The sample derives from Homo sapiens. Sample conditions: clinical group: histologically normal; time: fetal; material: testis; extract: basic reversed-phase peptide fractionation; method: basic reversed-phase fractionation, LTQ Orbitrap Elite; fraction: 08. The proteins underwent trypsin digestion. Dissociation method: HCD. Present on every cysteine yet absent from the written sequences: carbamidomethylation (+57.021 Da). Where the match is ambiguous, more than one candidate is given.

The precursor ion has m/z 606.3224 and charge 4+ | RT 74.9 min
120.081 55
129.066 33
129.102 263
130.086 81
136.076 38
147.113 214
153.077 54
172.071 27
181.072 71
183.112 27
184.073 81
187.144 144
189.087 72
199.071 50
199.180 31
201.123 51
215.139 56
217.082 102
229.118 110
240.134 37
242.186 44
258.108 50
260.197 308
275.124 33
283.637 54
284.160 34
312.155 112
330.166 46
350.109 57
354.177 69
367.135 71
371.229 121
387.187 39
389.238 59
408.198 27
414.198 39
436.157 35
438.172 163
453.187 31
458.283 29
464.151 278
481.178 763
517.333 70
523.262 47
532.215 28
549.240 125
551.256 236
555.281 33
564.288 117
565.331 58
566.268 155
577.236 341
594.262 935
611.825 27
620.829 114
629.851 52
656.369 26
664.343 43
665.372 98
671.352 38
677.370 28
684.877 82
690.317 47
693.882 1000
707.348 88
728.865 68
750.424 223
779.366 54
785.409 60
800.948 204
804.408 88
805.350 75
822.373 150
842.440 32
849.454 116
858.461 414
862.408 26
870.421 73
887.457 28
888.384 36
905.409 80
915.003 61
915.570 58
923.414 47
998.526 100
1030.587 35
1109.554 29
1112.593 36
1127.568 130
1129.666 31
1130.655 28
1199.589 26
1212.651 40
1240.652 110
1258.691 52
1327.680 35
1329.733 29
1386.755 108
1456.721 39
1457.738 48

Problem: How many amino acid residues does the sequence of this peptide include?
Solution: Peptide length = 21 residues.

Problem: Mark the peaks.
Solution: 147.113 = y1, 260.197 = y2, 389.238 = y3, 517.333 = y4, 915.570 = y7, 458.283 = y7^2+, 1030.587 = y8, 1129.666 = y9, 565.331 = y9^2+, 1258.691 = y10, 629.851 = y10^2+, 1329.733 = y11, 665.372 = y11^2+, 1386.755 = y12, 693.882 = y12^2+, 750.424 = y13^2+, 800.948 = y14^2+, 858.461 = y15^2+, 915.003 = y16^2+, 181.072 = b1, 367.135 = b3, 184.073 = b3^2+, 481.178 = b4, 594.262 = b5, 707.348 = b6, 354.177 = b6^2+, 822.373 = b7, 923.414 = b8, 129.102 = y1-H2O, 130.086 = y1-NH3, 242.186 = y2-H2O, 371.229 = y3-H2O, 656.369 = y11-H2O^2+, 684.877 = y12-H2O^2+, 849.454 = y15-H2O^2+, 1112.593 = y20-H2O^2+, 464.151 = b4-NH3, 577.236 = b5-NH3, 690.317 = b6-NH3, 805.350 = b7-NH3, 905.409 = b8-H2O, 153.077 = a1, 566.268 = a5, 129.066 = internal-GA, 187.144 = internal-TL-CO, 189.087 = internal-DT-CO, 199.071 = internal-DT-H2O, 201.123 = internal-ID-CO, 215.139 = internal-TL, 217.082 = internal-DT, 229.118 = internal-ID, 258.108 = internal-GAE, 312.155 = internal-IDT-H2O, 330.166 = internal-IDT, 387.187 = internal-EKE, 414.198 = internal-GENI

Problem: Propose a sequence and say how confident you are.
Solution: [+43.0058]-HGENIIDTLGAEVDRLEKELK
Estimated confidence: 99%
Other possibilities: none in contention

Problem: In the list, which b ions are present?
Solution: b1, b3, b4, b5, b6, b7 and b8.

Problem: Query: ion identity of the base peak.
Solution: The peak at m/z 693.882 is the ion y12^2+, which here means the last 12 residues (GAEVDRLEKELK), charge 2+.